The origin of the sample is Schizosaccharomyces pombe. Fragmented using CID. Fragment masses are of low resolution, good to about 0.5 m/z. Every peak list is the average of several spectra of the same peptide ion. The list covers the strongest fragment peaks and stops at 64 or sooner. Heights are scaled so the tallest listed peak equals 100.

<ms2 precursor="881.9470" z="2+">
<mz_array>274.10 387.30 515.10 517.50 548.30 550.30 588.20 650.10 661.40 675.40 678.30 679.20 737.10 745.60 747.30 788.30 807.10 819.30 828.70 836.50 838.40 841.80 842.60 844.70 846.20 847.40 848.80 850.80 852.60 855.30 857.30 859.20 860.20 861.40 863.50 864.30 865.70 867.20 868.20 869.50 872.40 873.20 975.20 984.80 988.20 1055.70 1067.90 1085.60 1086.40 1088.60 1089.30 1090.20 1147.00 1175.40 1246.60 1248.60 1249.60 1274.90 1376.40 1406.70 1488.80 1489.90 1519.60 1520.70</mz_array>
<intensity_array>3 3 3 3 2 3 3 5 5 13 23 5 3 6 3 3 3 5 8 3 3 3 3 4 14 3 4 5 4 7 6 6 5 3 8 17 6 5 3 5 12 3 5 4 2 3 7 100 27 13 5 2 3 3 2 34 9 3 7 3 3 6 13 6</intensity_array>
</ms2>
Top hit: LC[Carbamidomethyl]LQYPEAISAC[Carbamidomethyl]IPK, near certain
Share of listed intensity explained: 58%; Protein's organism: Schizosaccharomyces pombe
Matched peaks: b2 = 274.10; b3 = 387.30; b4 = 515.10; y5 = 588.20; b5-NH3 = 661.40; y6 = 675.40; b5 = 678.30; b5 isotope = 679.20; y13++ = 745.60; a6 = 747.30; y7 = 788.30; y10 = 1085.60; y10 isotope = 1086.40; b9 = 1088.60; b10 = 1175.40; b11 = 1246.60; y11 = 1248.60; y11 isotope = 1249.60; b12 = 1406.70; y13 = 1489.90; b13 = 1519.60; b13 isotope = 1520.70